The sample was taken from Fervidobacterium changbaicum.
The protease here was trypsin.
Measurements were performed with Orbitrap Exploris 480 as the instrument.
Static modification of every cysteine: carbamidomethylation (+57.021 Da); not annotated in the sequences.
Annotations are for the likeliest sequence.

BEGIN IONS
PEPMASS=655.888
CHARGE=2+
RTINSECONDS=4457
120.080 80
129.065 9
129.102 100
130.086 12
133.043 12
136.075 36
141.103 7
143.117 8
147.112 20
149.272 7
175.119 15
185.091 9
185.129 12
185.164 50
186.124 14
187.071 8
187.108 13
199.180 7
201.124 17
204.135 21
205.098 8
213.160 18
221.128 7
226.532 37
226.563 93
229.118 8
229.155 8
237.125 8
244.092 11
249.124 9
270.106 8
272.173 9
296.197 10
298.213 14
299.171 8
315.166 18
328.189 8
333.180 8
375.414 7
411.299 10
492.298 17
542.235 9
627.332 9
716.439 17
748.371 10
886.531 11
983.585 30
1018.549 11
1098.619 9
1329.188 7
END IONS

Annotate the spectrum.
147.11 = y1 +K; 204.14 = y2 +G; 716.44 = y7; 886.53 = y9 +GI; 983.59 = y10 +P; 492.30 = y10 2+; 1098.62 = y11 +D; 213.16 = b2 +VI; 328.19 = b3 +D; 129.10 = y1-H2O; 130.09 = y1-NH3; 186.12 = y2-H2O; 187.11 = y2-NH3; 185.16 = a2; 299.17 = ALN internal

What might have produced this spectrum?
VIDPGITALNLGK
P(correct): 99%

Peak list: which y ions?
y1, y2, y7, y9, y10 and y11.

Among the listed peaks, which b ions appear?
b2 and b3.

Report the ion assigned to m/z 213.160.
The peak at m/z 213.160 is b2: the first 2 residues (VI), charge 1+.

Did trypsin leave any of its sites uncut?
Count: 0.